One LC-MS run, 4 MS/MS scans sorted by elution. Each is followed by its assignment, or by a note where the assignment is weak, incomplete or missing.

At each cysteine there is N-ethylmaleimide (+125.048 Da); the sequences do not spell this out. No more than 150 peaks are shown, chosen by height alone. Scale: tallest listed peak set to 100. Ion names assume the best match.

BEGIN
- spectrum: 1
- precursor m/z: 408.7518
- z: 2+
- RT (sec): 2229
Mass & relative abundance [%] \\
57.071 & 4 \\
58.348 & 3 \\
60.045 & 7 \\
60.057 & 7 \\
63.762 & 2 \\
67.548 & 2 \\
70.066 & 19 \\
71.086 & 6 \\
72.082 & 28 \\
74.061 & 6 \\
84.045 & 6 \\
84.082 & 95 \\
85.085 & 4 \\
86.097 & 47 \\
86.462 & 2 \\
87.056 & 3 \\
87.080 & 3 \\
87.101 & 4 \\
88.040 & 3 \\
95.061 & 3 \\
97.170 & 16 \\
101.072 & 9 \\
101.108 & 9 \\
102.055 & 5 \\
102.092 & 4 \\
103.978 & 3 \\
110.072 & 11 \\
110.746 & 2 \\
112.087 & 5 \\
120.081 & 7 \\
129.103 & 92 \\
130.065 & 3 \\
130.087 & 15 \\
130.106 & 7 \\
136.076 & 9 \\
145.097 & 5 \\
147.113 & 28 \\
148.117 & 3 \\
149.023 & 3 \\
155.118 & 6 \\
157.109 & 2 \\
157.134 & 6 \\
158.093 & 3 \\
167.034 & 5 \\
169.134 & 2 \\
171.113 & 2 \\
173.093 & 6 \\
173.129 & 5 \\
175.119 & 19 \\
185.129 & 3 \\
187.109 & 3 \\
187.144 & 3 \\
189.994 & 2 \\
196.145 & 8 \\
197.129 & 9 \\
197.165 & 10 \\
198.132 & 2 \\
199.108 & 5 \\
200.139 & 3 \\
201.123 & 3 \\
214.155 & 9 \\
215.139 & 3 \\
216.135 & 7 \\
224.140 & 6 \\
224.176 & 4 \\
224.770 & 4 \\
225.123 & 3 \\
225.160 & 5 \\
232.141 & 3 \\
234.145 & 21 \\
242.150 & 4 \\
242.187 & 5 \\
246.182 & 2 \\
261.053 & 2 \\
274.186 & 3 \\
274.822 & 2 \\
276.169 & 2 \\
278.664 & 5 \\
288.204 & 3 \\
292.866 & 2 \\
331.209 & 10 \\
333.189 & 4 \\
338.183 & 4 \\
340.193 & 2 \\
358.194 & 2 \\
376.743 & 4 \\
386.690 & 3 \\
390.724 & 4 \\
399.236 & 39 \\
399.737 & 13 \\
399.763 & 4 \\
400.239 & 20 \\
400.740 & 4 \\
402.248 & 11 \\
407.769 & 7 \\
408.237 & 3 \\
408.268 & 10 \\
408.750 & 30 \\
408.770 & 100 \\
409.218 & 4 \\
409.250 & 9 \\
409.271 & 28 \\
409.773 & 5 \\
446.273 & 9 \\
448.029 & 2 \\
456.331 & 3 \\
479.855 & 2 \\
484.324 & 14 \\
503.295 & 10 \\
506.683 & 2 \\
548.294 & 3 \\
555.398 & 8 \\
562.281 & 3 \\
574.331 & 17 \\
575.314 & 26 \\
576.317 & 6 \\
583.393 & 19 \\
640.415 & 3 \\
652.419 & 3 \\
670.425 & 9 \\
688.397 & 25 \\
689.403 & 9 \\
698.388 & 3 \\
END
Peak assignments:
74.061,imm(T)
84.045,imm(E-H2O)
84.082,imm(K-NH3)
85.085,imm(K-NH3) iso1
86.097,imm(L/I)
101.108,a1
102.055,imm(E)
112.087,imm(R-NH3)
157.109,y1-H2O
158.093,y1-NH3
175.119,y1
224.176,b2-H2O
225.160,b2-NH3
232.141,y2
234.145,b4-NH3 2+
242.187,b2
333.189,y3
408.750,precursor 2+
409.250,precursor 2+ iso1
446.273,y4
575.314,y5
576.317,y5 iso1
688.397,y6
689.403,y6 iso1
Top candidate: KLEITGR - probable

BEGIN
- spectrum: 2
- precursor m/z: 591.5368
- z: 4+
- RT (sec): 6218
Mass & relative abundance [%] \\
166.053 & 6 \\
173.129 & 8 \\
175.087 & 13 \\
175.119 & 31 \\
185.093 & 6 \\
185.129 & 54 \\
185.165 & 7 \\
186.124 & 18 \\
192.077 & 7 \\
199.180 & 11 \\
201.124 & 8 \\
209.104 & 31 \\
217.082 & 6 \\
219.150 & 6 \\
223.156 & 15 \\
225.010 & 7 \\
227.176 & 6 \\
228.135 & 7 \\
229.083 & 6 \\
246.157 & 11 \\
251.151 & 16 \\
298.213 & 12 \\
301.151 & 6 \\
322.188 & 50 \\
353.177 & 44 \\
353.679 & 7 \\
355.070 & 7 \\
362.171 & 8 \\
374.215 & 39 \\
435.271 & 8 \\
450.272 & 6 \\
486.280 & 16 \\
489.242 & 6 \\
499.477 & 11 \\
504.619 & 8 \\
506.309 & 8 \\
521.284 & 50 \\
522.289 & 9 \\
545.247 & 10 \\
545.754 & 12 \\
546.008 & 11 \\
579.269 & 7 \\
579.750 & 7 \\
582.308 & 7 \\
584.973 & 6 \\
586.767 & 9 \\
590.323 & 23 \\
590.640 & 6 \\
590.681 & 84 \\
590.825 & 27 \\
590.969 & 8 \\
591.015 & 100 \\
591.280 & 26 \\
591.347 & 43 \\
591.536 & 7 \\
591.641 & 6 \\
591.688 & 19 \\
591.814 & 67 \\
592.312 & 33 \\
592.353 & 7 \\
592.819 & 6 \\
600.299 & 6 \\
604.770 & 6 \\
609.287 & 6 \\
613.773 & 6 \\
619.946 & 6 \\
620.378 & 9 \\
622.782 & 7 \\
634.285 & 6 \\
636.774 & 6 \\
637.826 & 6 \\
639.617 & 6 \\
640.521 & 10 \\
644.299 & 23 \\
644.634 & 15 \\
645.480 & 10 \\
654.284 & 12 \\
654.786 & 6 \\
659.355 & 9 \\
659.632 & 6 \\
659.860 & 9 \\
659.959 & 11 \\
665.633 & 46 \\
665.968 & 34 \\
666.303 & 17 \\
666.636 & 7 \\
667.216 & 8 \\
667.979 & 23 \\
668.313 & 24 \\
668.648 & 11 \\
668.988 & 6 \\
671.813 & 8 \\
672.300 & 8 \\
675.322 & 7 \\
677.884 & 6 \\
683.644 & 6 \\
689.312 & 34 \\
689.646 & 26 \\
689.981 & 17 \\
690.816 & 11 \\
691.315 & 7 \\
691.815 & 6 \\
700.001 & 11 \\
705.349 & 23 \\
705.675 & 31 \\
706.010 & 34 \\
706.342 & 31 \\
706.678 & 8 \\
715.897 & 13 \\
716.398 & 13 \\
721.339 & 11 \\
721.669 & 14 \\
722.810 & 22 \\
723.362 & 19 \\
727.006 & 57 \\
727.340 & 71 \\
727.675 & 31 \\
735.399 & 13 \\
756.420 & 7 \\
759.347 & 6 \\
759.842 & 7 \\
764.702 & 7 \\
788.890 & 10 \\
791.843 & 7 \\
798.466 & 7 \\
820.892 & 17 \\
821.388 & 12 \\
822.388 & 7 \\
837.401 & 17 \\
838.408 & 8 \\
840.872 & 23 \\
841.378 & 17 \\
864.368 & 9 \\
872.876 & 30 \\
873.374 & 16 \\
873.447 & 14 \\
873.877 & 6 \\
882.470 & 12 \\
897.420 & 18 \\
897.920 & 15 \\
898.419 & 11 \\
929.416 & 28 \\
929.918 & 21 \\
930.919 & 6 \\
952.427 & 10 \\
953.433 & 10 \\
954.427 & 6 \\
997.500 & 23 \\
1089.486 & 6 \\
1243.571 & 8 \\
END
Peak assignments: no assignments
Top candidate: unassigned

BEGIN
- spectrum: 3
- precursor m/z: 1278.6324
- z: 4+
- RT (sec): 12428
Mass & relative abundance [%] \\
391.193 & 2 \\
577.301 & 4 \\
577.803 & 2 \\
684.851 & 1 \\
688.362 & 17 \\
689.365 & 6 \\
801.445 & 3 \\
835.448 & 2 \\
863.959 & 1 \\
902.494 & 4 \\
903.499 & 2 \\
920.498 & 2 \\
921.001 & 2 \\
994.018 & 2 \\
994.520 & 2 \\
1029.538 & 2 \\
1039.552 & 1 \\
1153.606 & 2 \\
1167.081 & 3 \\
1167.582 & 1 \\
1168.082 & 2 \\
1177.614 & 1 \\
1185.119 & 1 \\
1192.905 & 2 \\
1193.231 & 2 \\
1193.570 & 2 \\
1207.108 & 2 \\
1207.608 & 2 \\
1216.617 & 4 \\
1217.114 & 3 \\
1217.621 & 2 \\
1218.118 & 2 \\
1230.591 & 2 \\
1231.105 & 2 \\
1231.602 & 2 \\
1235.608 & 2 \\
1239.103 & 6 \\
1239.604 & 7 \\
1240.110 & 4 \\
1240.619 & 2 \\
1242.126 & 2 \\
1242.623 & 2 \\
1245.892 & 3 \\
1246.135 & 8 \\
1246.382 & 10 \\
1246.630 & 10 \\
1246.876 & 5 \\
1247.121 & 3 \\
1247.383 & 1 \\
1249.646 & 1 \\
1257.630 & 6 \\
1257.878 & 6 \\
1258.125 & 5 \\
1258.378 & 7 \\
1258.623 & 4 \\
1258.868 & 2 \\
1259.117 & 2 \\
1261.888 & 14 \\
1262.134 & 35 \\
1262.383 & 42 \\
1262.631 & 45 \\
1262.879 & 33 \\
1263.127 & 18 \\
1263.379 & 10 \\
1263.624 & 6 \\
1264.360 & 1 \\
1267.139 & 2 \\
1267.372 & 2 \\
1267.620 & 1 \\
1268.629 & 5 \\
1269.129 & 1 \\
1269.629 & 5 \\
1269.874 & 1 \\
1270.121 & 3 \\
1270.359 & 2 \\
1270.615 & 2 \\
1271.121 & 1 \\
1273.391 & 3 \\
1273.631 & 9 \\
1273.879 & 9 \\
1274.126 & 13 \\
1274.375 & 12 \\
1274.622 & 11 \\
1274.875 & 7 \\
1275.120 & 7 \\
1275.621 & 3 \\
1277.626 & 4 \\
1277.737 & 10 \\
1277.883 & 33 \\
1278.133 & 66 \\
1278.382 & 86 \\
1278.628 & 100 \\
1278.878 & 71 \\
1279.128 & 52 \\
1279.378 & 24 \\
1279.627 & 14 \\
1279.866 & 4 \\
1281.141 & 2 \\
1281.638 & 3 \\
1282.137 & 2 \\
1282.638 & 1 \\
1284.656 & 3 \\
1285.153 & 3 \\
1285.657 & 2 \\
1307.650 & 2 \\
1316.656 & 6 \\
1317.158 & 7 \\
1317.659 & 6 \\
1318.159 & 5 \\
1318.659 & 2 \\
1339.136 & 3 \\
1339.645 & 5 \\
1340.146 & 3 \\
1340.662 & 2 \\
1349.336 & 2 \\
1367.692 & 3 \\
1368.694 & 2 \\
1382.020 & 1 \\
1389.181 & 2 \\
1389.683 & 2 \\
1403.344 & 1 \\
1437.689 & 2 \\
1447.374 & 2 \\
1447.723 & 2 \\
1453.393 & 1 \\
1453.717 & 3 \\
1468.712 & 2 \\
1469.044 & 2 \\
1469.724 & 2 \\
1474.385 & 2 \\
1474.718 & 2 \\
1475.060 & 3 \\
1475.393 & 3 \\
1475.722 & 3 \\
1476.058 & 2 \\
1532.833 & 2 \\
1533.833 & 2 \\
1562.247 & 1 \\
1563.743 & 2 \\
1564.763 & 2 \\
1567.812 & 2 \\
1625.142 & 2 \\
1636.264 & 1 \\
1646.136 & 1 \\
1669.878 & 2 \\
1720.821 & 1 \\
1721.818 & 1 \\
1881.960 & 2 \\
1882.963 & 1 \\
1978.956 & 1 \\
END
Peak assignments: no assignments
Top candidate: no peptide assigned

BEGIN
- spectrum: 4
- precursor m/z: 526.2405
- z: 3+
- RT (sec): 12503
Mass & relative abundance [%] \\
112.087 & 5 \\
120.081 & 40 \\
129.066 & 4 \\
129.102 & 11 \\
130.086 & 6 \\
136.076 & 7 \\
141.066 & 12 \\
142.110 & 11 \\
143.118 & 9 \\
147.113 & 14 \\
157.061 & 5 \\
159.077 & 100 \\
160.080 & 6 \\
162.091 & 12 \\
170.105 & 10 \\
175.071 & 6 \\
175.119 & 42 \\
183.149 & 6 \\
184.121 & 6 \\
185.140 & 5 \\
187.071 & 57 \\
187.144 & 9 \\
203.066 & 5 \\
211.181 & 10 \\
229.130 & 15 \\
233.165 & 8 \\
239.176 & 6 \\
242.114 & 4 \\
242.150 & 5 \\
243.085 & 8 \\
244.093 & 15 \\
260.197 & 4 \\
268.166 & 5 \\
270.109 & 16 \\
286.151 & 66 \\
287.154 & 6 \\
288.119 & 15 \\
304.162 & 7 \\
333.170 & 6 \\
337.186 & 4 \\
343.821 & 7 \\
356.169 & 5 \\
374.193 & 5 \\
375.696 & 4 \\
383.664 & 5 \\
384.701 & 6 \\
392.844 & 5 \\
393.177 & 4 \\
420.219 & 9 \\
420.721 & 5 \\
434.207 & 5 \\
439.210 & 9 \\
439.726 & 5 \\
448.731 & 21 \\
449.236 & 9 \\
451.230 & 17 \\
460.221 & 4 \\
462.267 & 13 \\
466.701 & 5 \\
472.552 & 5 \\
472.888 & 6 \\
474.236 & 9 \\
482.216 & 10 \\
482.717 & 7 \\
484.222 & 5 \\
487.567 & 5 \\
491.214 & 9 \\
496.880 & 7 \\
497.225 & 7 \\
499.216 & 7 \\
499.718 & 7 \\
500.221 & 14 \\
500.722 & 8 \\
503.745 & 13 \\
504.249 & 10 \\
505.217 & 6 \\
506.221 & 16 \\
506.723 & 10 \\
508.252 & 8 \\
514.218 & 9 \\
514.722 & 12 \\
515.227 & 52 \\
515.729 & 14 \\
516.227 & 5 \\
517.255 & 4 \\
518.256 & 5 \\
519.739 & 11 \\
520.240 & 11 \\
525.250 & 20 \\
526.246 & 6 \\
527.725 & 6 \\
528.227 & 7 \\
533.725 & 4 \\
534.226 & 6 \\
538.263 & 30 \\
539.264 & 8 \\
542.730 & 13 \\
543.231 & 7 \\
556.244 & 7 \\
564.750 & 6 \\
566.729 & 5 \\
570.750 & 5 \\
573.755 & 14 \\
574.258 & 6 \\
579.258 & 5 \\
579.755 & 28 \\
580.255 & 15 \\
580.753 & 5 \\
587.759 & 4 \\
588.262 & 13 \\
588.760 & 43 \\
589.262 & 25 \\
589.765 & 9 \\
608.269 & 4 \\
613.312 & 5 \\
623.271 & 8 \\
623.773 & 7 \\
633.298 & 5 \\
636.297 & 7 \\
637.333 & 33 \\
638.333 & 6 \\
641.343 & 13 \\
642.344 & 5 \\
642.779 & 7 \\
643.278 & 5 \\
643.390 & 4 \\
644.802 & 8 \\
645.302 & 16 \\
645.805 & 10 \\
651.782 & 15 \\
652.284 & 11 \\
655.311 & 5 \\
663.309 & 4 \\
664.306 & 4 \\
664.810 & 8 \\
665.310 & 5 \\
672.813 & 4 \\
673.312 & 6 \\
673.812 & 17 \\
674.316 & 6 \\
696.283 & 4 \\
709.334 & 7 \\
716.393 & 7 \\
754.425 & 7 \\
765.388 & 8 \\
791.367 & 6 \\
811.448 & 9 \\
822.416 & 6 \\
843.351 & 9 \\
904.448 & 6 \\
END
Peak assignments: no assignments
Top candidate: no peptide assigned

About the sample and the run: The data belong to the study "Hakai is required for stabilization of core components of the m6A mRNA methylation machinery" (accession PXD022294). Species: Drosophila melanogaster. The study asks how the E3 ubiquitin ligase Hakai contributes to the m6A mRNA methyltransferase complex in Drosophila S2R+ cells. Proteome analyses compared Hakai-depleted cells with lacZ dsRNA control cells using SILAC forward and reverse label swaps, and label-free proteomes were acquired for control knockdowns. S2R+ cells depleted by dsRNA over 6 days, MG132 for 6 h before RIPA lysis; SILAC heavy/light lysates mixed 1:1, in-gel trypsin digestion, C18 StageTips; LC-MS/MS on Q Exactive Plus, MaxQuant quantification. Proteins were digested with trypsin. Measured on Q Exactive Plus (HCD).